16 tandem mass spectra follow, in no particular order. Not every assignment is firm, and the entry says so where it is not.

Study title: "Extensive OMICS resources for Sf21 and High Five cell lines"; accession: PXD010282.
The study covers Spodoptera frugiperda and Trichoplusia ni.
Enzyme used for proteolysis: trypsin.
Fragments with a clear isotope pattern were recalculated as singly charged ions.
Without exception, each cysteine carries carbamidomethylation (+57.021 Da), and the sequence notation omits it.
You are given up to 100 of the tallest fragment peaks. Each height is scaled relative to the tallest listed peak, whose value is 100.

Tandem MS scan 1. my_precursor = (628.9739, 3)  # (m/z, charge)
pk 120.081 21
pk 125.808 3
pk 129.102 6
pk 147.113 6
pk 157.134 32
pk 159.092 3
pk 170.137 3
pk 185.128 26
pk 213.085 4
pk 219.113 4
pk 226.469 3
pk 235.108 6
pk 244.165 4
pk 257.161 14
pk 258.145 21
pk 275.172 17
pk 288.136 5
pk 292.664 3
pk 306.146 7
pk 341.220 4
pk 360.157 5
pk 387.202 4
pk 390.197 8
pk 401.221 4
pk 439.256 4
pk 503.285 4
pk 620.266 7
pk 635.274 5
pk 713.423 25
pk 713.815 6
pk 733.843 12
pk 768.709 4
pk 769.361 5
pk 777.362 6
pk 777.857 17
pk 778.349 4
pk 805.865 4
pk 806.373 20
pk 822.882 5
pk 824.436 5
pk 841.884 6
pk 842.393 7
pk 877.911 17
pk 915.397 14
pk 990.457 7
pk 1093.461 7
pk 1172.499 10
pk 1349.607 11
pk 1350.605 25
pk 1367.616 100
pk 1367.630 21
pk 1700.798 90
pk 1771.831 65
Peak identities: {"1367.616": "y11", "1700.798": "y14", "1771.831": "y15", "157.134": "a2", "185.128": "b2", "713.423": "y6", "1350.605": "y11-NH3", "120.081": "imm. F", "258.145": "y2-NH3", "877.911": "y15-NH3^2+", "275.172": "y2", "915.397": "b8", "257.161": "y2-H2O", "733.843": "y12^2+", "1349.607": "y11-H2O", "1172.499": "b10", "390.197": "y3", "306.146": "int AFS", "842.393": "y14-NH3^2+", "129.102": "y1-H2O", "777.362": "y13^2+", "235.108": "int FS", "147.113": "y1", "841.884": "y14-H2O^2+", "288.136": "int AFS-H2O", "401.221": "b4-H2O", "503.285": "y4", "439.256": "int PIID", "219.113": "int AF"}
Leading candidate: IAFSVPFDEQPIIDQK plus a calcium ion in place of two protons (+37.947 Da), site not determined
Probability correct: 90%
Species: Trichoplusia ni
Neutral mass: 1883.900 Da

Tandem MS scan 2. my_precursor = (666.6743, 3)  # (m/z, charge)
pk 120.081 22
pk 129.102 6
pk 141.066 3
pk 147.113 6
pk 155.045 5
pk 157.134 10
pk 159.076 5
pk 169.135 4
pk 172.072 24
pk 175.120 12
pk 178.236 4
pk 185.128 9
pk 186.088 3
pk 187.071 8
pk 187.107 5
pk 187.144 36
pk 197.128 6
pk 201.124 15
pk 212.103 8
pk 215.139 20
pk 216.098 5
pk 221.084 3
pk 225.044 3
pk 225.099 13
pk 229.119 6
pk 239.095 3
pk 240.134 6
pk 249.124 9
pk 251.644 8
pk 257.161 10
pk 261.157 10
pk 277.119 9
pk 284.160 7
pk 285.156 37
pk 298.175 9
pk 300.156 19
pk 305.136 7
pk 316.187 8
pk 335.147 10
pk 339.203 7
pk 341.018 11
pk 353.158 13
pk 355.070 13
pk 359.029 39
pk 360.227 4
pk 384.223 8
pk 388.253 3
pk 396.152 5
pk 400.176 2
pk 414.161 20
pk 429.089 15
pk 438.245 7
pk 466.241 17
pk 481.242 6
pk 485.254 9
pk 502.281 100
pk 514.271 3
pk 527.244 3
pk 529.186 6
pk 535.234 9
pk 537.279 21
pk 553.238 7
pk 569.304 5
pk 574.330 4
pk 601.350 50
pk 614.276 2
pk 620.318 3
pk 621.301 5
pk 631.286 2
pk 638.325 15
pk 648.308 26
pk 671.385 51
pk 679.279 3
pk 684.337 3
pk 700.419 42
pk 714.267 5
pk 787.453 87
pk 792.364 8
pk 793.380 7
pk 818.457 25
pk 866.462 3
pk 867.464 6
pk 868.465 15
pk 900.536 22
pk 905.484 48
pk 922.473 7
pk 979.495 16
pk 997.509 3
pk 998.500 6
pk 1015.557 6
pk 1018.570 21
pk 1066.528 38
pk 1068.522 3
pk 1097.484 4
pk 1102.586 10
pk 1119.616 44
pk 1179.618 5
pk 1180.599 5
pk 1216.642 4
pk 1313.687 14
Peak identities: {"502.281": "y4", "787.453": "y7", "601.350": "y5", "700.419": "y6", "285.156": "b3", "172.072": "b2", "900.536": "y8", "414.161": "int DPNS", "1313.687": "y12", "175.120": "y1", "1102.586": "y10", "257.161": "a3", "485.254": "y4-NH3", "384.223": "b4", "251.644": "y4^2+", "1015.557": "y9", "481.242": "b5-NH3", "569.304": "b6", "155.045": "b2-NH3", "1097.484": "b11", "1216.642": "y11", "527.244": "int PNSDL", "684.337": "b7", "614.276": "int PNSDLS"}
Leading candidate: GNLVNADPNSDLSVVPVMR picked at isotope +1
Probability correct: 99%
PTMs: none
Molecular formula: C84H141N25O29S
Neutral mass: 1997.001 Da (M+1 peak)

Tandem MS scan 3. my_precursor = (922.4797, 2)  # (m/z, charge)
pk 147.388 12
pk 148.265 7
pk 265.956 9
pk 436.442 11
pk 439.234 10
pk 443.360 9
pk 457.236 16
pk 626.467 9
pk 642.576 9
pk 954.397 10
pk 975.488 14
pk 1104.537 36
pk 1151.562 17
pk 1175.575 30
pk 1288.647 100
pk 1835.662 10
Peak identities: {"1288.647": "y13", "1104.537": "y11", "1175.575": "y12", "457.236": "b5", "975.488": "y10", "439.234": "b5-H2O"}
Leading candidate: GLTNAVLAEGNN(+0.98)GVSLASR
Probability correct: 70%
Not ruled out: GLTNAVLAEGN(+0.98)NGVSLASR, probability 15%; anything else, probability 15%
Species: Trichoplusia ni
Neutral mass: 1842.945 Da

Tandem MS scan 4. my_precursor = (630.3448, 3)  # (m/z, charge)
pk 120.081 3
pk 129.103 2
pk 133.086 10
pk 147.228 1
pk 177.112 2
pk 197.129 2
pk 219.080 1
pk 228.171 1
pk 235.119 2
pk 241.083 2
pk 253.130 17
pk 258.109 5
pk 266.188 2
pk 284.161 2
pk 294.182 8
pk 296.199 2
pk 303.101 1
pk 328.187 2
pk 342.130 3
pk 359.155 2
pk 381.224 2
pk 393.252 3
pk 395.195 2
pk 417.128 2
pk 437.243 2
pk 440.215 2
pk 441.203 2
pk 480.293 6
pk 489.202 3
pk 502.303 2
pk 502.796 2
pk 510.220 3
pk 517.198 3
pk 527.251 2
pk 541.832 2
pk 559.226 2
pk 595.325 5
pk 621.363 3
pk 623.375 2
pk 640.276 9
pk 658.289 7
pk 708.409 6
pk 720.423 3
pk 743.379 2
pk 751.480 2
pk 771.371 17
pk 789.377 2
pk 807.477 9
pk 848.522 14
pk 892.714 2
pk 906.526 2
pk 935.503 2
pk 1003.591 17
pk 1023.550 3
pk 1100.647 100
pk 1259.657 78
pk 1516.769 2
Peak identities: {"1100.647": "y10", "1003.591": "y9", "771.371": "b7-H2O", "253.130": "y2", "807.477": "y7", "294.182": "int PPV", "658.289": "b6-H2O", "708.409": "y6", "480.293": "y4", "595.325": "y5", "258.109": "b2", "342.130": "b3-NH3", "621.363": "int PPVVLD", "393.252": "int PPVV", "789.377": "b7", "623.375": "int PVVLDV", "906.526": "y8", "235.119": "y2-H2O", "381.224": "y3", "359.155": "b3", "502.303": "y9^2+", "441.203": "b4-NH3", "241.083": "b2-NH3", "328.187": "int VLD", "527.251": "b5-H2O", "197.129": "int PV", "440.215": "b4-H2O", "296.199": "int PVV", "541.832": "y10-H2O^2+", "228.171": "int VK", "219.080": "int SM"}
Leading candidate: QETVSMIPPVVLDVKPH
Probability correct: 99%
PTMs: none
Molecular formula: C85H141N21O25S
Species: Trichoplusia ni
Neutral mass: 1888.013 Da

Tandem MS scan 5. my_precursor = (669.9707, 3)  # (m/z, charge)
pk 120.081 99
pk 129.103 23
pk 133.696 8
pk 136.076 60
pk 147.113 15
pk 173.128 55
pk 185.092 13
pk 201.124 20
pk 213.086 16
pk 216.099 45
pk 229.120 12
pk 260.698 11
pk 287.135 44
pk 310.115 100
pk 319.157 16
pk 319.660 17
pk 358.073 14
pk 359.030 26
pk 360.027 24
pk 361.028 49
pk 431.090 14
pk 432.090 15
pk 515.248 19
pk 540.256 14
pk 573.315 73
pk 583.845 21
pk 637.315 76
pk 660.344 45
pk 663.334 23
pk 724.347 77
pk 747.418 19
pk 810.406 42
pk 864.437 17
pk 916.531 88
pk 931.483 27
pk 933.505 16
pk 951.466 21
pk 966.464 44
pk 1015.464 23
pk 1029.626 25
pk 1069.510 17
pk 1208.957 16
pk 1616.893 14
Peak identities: {"120.081": "imm. F", "724.347": "y6", "637.315": "y5", "573.315": "y5-CH4SO", "136.076": "imm. Y", "660.344": "y6-CH4SO", "216.099": "b2", "287.135": "b3", "1015.464": "y9", "951.466": "y9-CH4SO", "515.248": "b5", "319.660": "y5^2+ iso1", "864.437": "y8-CH4SO", "319.157": "y5^2+", "540.256": "y4"}
Leading candidate: TNALDPDYTSGFSPFAM(+15.99)R picked at isotope +2
Probability correct: 90%
PTMs: oxidation on M17
Molecular formula: C88H128N22O30S
Species: Trichoplusia ni
Neutral mass: 2006.890 Da (M+2 peak)

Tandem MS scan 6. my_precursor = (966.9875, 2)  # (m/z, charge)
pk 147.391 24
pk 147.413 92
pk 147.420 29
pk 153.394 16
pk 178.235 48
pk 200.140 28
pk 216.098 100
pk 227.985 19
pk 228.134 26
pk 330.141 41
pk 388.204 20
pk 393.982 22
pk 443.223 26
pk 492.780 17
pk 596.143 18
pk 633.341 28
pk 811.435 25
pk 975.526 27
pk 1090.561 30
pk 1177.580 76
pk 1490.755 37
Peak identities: {"216.098": "b2", "1177.580": "y10", "330.141": "b3", "1490.755": "y13", "1090.561": "y9", "633.341": "y5", "200.140": "int NI-CO", "975.526": "y8", "443.223": "b4", "228.134": "int NI", "388.204": "y3-H2O"}
Leading candidate: SQNIAELSN(+0.98)TIQVQQMK
Probability correct: 90%
PTMs: deamidation on N9
Molecular formula: C80H137N23O30S
Species: Trichoplusia ni
Neutral mass: 1931.960 Da

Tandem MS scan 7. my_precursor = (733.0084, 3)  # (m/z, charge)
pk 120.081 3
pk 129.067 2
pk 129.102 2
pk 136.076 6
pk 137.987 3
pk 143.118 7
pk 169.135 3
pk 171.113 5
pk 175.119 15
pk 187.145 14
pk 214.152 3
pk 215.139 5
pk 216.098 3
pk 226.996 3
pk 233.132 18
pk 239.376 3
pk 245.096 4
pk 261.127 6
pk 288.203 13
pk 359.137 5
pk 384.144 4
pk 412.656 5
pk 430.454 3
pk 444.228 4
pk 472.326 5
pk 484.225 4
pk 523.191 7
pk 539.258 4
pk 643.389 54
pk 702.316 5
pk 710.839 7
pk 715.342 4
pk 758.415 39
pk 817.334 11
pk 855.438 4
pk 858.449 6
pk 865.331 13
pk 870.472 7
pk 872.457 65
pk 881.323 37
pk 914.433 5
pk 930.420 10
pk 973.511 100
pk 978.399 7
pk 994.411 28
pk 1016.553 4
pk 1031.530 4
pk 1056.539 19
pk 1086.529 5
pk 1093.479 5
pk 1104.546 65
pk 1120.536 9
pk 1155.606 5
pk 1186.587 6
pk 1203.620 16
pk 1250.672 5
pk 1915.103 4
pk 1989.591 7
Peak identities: {"973.511": "y9", "1104.546": "y10", "872.457": "y8", "643.389": "y6", "758.415": "y7", "881.323": "b8", "994.411": "b9", "1203.620": "y11", "175.119": "y1", "288.203": "y2", "143.118": "int GI-CO", "523.191": "b4", "1186.587": "y11-NH3", "359.137": "int PM(+15.99)GG", "171.113": "int GI", "1093.479": "b10", "1086.529": "y10-H2O", "472.326": "y4", "855.438": "y8-NH3", "245.096": "int PM(+15.99)", "216.098": "int TN"}
Leading candidate: M(+31.99)LMDPM(+15.99)GGIVMTNDGNAILR
Probability correct: 50%
Not ruled out: MLM(+31.99)DPM(+15.99)GGIVMTNDGNAILR, probability 35%; anything else, probability 15%
Neutral mass: 2196.003 Da

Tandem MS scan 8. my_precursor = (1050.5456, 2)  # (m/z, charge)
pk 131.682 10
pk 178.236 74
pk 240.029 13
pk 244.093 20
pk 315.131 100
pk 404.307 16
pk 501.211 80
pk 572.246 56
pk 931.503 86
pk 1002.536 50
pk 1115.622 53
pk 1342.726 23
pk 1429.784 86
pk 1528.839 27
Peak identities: {"315.131": "b3", "931.503": "y8", "1429.784": "y13", "501.211": "b4", "572.246": "b5", "1115.622": "y10", "1002.536": "y9", "1528.839": "y14", "244.093": "b2"}
Leading candidate: (+43.01)-EAAWAVSNILAGTQTQIQR
Probability correct: 90%
PTMs: carbamylation on the N-terminus
Molecular formula: C90H146N28O30
Species: Trichoplusia ni
Neutral mass: 2099.077 Da

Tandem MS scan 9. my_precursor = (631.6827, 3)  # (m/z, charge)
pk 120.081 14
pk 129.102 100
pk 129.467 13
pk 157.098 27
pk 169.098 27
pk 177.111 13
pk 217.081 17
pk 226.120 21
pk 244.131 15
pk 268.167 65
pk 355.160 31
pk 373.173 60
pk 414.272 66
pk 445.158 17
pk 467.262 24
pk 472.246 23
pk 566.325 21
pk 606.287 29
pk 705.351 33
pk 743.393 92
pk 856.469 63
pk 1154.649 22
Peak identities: {"129.102": "a1", "743.393": "y7", "414.272": "y4", "268.167": "int VPA", "856.469": "y8", "373.173": "b3", "355.160": "b3-H2O", "157.098": "b1", "169.098": "int PA", "467.262": "int PAVAQ", "472.246": "b4", "1154.649": "y11", "226.120": "b2-H2O", "217.081": "int SE", "244.131": "b2"}
Leading candidate: (+43.01)-ISEVPAVAQVIAEEPAVK
Probability correct: 40%
Not ruled out: anything else, probability 60%
Neutral mass: 1892.026 Da

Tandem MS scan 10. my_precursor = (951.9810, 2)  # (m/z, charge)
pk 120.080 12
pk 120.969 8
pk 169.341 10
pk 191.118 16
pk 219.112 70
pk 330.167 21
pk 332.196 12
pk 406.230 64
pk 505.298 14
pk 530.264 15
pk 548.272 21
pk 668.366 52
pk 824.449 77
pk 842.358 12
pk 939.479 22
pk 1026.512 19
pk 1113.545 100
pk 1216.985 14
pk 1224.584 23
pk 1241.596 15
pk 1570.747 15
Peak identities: {"1113.545": "y11", "824.449": "y8", "219.112": "b2", "406.230": "y4", "668.366": "y6", "1224.584": "y12-NH3", "939.479": "y9", "330.167": "int ITD", "548.272": "b5", "1026.512": "y10", "191.118": "a2", "1570.747": "y15", "1241.596": "y12", "530.264": "b5-H2O", "505.298": "y5", "120.080": "imm. F", "332.196": "b3"}
Leading candidate: AFITDLQSSN(+0.98)GVYVGTTK picked at isotope +1
Probability correct: 90%
PTMs: deamidation on N10
Molecular formula: C84H132N20O30
Species: Trichoplusia ni
Neutral mass: 1901.947 Da (M+1 peak)

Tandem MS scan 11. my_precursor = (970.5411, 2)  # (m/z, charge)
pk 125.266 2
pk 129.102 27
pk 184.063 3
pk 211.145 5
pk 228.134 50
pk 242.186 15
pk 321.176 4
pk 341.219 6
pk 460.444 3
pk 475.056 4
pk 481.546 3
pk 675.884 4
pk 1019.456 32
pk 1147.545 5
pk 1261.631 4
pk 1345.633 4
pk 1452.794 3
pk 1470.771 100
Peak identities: {"1470.771": "y13", "228.134": "b2", "1019.456": "y9", "129.102": "y1-H2O", "242.186": "int IK", "341.219": "b3", "211.145": "int PI", "1147.545": "y10", "321.176": "y3"}
Leading candidate: INIKPIIKPDDLEESSK picked at isotope +1
Probability correct: 90%
PTMs: none
Molecular formula: C86H147N21O29
Species: Trichoplusia ni
Neutral mass: 1939.068 Da (M+1 peak)

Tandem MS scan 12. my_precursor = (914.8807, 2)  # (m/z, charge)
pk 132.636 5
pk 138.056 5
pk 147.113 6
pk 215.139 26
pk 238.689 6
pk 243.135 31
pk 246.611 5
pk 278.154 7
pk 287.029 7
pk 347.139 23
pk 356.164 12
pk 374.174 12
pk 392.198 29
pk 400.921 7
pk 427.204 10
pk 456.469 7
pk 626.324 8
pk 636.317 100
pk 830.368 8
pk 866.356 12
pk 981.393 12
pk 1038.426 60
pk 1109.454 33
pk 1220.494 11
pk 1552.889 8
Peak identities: {"636.317": "y5", "1038.426": "y9", "1109.454": "y10", "243.135": "b2", "392.198": "y3", "215.139": "a2", "347.139": "int AM(+15.99)Q", "356.164": "b3-H2O", "374.174": "b3", "981.393": "y8", "866.356": "y7", "1220.494": "y11-NH3", "427.204": "b4-H2O", "830.368": "b8-H2O", "278.154": "y2", "147.113": "y1"}
Leading candidate: ELMAM(+15.99)QAGN(+0.98)DDPFNMK
Probability correct: 98%
PTMs: oxidation on M5 and deamidation on N9
Molecular formula: C75H117N19O28S3
Neutral mass: 1827.747 Da

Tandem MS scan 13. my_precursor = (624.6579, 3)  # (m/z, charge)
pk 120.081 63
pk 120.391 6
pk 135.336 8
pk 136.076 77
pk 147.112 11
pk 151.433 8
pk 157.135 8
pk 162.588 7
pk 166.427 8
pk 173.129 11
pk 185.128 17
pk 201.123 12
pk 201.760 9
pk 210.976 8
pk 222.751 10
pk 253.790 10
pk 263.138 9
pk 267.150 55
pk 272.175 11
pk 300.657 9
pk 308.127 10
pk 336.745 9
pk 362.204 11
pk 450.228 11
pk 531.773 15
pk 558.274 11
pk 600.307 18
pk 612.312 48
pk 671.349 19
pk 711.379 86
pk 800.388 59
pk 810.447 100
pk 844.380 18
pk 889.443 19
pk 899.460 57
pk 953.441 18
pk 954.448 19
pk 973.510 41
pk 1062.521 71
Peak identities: {"810.447": "b7", "711.379": "b6", "136.076": "imm. Y", "1062.521": "y10", "800.388": "y8", "899.460": "y9", "612.312": "b5", "973.510": "b8", "671.349": "y7", "600.307": "y6", "531.773": "y10^2+", "147.112": "y1", "450.228": "y9^2+", "300.657": "y6^2+", "263.138": "int VY"}
Leading candidate: (+43.01)-LRPSDVVYVEAHGTGTK
Probability correct: 70%
Not ruled out: anything else, probability 30%
Neutral mass: 1870.952 Da

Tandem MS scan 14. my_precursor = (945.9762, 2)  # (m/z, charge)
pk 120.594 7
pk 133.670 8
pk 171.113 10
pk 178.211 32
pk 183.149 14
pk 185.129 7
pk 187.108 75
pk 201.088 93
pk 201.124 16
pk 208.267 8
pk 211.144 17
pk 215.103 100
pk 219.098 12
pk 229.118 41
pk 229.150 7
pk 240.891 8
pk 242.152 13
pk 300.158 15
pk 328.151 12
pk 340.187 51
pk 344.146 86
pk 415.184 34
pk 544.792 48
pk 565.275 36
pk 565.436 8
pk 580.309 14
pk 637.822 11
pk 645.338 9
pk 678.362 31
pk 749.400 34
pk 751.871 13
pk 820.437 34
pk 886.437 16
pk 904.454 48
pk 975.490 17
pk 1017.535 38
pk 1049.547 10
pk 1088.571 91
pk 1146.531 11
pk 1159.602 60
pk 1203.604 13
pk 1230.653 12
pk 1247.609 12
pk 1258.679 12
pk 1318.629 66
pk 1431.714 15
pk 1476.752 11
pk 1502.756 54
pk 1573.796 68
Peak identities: {"215.103": "b2", "201.088": "y2-H2O", "344.146": "b3", "187.108": "a2", "1573.796": "b16", "1318.629": "b13", "1502.756": "b15", "340.187": "int PLE", "904.454": "b9-H2O", "229.118": "int VE", "565.275": "int PAHSTA", "415.184": "b4", "211.144": "int PL", "201.124": "int VE-CO", "1431.714": "b14", "300.158": "y3-H2O", "183.149": "int PL-CO", "242.152": "int AAV", "751.871": "b15^2+", "219.098": "y2", "1247.609": "b12", "1146.531": "b11", "171.113": "int AV", "645.338": "int PLEPAH", "185.129": "int AI"}
Leading candidate: DVEAPLEPAHSTAIAAVEA
Probability correct: 99%
PTMs: none
Molecular formula: C82H131N21O30
Species: Trichoplusia ni
Neutral mass: 1889.938 Da

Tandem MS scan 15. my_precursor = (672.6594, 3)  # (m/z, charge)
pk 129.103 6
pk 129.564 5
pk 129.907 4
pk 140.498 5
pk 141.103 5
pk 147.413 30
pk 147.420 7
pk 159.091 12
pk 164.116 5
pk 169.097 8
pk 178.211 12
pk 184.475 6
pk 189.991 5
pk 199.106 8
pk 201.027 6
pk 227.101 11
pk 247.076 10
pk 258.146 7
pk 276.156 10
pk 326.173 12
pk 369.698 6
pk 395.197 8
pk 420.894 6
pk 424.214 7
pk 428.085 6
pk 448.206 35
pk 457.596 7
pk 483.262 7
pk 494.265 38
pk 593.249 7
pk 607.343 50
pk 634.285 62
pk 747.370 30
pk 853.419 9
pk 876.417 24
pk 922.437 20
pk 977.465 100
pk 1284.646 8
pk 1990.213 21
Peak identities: {"977.465": "y8", "634.285": "y5", "607.343": "b6", "494.265": "b5", "448.206": "y4", "747.370": "y6", "876.417": "y7", "922.437": "b9-H2O", "326.173": "int PEV", "159.091": "imm. W", "276.156": "y2", "247.076": "int MD", "853.419": "b8", "395.197": "b4", "169.097": "b2", "258.146": "y2-H2O", "129.103": "y1-H2O", "141.103": "a2"}
Leading candidate: PAPEVIMDSVTELWGDEK
Probability correct: 99%
PTMs: none
Molecular formula: C89H138N20O31S
Species: Trichoplusia ni
Neutral mass: 2014.956 Da

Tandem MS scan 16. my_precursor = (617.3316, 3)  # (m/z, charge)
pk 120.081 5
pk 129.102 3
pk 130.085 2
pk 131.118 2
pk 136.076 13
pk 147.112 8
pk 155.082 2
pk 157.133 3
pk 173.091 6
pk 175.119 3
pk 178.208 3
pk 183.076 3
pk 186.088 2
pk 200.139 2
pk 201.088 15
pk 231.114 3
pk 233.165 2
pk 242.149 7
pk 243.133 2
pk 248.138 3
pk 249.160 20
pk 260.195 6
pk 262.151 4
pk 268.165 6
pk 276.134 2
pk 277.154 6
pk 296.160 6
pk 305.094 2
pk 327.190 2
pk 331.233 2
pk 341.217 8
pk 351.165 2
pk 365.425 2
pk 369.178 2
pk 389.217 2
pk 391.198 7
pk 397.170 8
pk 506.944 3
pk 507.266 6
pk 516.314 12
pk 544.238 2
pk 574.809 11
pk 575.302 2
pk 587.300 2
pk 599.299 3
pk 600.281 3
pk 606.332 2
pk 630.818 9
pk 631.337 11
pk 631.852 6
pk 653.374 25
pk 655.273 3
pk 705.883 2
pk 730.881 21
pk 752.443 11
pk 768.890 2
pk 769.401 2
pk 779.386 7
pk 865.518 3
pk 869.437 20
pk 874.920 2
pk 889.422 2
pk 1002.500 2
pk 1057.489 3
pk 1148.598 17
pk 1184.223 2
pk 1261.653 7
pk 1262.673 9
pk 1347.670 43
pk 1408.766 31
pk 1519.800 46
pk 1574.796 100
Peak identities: {"1519.800": "y14-NH3", "1408.766": "y13", "653.374": "y6", "1148.598": "y11", "201.088": "b2", "516.314": "y5", "752.443": "y7", "631.337": "y12^2+", "574.809": "y11^2+", "147.112": "y1", "397.170": "int LN(-17.03)GE", "173.091": "a2", "260.195": "y2", "296.160": "b3-H2O", "120.081": "imm. F", "183.076": "b2-H2O", "865.518": "y8", "129.102": "y1-H2O", "389.217": "int IQF", "130.085": "y1-NH3", "331.233": "y3", "327.190": "y6^2+"}
Leading candidate: EAIQFLN(-17.03)GEIVHGQAIK
Probability correct: 70%
Not ruled out: anything else, probability 30%
Neutral mass: 1848.973 Da